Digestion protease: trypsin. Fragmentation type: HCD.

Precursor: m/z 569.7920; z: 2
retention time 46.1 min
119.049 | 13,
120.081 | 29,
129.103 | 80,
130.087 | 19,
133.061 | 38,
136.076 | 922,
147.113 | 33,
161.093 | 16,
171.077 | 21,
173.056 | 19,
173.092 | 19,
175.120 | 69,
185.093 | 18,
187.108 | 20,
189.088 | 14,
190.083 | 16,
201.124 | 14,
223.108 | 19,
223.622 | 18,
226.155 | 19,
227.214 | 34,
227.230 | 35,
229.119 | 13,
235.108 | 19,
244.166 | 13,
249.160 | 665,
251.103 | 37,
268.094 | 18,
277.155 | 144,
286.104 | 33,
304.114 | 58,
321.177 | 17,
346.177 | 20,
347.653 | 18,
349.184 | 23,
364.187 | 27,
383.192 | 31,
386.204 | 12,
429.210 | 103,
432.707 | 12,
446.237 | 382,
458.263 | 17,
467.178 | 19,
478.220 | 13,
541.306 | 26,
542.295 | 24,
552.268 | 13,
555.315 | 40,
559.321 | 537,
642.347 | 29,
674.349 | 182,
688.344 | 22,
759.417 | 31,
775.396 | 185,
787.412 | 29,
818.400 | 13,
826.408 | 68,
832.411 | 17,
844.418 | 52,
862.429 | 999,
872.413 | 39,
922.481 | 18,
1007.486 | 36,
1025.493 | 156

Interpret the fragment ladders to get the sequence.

A neutral mass of 1137.569 Da follows from the precursor at m/z 569.7920 with charge 2+.

From the C-terminus, the y series, with water plus one proton (19.018) as its origin:
y1 175.120: +156.102 = R
y3 349.184: +174.064 = maybe A + C, or S + S; order not shown
y4 446.237: +97.053 = P
y5 559.321: +113.084 = L/I
y6 674.349: +115.028 = D
y7 775.396: +101.047 = T
y8 862.429: +87.033 = S
y9 1025.493: +163.064 = Y
From the last y ion to the intact peptide (MH+): 113.08 = L/I

Take a proton (1.007) as the start and read the b series from the N-terminus:
b2 277.155: +276.148 = maybe L/I + Y; order not shown
b3 364.187: +87.032 = S

Sequence with mass gaps: LYSTDLP[174.064 Da]R. L stands for leucine or isoleucine, which have the same mass.

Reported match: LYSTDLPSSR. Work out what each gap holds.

174.064: SS, 174.064 by calculation
Calculated mass 1137.567 Da; observed 1137.569 Da.

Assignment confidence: very high
Peak assignments: 136.08: imm(Y), 161.09: ST-CO internal, 171.08: ST-H2O internal, 175.12: y1, 185.09: PS internal, 189.09: ST internal, 201.12: DL-CO internal, 223.11: YS-CO internal, 229.12: DL internal, 249.16: a2, 251.10: YS internal, 277.16: b2, 286.10: STD-H2O internal, 304.11: STD internal, 346.18: b3-H2O, 349.18: y3, 364.19: b3, 429.21: y4-NH3, 446.24: y4, 467.18: YSTD internal, 541.31: y5-H2O, 542.30: y5-NH3, 559.32: y5, 674.35: y6, 775.40: y7, 844.42: y8-H2O, 862.43: y8, 1007.49: y9-H2O, 1025.49: y9